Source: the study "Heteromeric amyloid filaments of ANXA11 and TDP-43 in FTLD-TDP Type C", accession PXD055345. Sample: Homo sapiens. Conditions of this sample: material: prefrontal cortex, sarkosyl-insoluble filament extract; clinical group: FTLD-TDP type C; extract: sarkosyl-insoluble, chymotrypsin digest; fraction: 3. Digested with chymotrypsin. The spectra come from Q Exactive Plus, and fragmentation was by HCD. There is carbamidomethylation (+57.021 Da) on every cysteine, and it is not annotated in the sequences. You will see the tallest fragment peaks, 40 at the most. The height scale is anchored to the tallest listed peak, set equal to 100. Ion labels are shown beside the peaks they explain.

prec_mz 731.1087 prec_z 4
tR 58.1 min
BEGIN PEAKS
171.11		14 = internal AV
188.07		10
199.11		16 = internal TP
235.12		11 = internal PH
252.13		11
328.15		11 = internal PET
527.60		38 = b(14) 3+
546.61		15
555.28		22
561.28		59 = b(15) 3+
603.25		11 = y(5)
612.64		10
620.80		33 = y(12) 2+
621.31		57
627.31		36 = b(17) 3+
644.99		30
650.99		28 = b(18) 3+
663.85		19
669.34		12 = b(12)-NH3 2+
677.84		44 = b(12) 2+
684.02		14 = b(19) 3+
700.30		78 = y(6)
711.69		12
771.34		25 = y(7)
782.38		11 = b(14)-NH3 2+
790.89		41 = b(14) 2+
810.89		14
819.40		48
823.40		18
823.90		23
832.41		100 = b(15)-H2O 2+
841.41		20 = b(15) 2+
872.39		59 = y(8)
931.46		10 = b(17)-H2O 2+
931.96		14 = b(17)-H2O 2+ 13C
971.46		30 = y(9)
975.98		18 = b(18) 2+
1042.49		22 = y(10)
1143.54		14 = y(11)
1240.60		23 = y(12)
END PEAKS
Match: RERDSERAPASVPETPTAVTAPHSSSW
Assignment confidence: fairly confident, 90%
Other possibilities: none close
PTMs: none
Calculated monoisotopic mass: 2920.4064 Da
Mass error: -0.2 ppm
Bonds covered: 10 of 26
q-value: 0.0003
Protein match: Phosphatidylserine lipase ABHD16A (ABHD16A, O95870)